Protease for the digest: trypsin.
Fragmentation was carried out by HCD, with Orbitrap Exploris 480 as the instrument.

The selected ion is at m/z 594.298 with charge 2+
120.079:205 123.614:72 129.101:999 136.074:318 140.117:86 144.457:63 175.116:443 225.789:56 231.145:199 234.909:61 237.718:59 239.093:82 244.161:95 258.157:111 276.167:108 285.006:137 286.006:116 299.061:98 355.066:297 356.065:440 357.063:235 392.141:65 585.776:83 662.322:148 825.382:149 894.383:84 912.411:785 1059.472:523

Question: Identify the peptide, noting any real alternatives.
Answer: KFSYC[Carbamidomethyl]LVDR - 99%

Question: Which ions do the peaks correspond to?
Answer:
ion	m/z
imm F	120.08
imm Y	136.07
y1	175.12
b2-H2O	258.16
b2	276.17
precursor-NH3++	585.78
y5	662.32
y6	825.38
y7	912.41
y8	1059.47

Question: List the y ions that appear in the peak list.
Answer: y1, y5, y6, y7 and y8.

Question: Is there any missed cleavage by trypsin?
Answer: 1 skipped, after K1.

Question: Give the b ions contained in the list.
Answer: b2.

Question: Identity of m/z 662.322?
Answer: The peak at m/z 662.322 is the ion y5, which here means the last 5 residues (CLVDR), charge 1+.